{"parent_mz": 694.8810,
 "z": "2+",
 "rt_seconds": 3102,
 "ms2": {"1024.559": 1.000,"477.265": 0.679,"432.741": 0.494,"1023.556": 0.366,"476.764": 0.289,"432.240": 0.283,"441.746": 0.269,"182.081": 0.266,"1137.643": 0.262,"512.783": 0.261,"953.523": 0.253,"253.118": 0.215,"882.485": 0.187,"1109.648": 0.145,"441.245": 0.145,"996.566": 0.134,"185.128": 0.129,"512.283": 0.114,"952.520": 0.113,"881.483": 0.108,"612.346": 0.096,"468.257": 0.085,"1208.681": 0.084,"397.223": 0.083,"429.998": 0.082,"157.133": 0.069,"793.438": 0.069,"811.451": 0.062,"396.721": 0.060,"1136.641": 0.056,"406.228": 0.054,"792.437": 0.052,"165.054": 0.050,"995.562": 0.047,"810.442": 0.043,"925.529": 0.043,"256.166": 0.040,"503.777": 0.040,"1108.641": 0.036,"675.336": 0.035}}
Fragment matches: y1 = 182.081, y2 = 253.118, b5 = 612.346, b7 = 810.442, b8 = 881.483, b8^2+ = 441.245, b9 = 952.520, b9^2+ = 476.764, b10 = 1023.556, b10^2+ = 512.283, b11 = 1136.641, b7-18 = 792.437, b7-18^2+ = 396.721, b8-18^2+ = 432.240, a10 = 995.562, a11 = 1108.641, int(AAL) = 256.166
Best match: RVINEPTAAALAY - 99%
Chemical formula: C62H101N17O19
Theoretical neutral mass: 1387.7460 Da
Explained intensity: 34%
Measured neutral mass: 1387.747 Da

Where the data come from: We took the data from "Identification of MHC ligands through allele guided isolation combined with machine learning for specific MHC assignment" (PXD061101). The sample was prepared from Homo sapiens. Sample details: strain: LP-1; material: cell line MHC class I immunopeptides; extract: 35% acetonitrile C18 elution. The samples were not digested with a protease. Spectra from Q Exactive, fragmentation method HCD.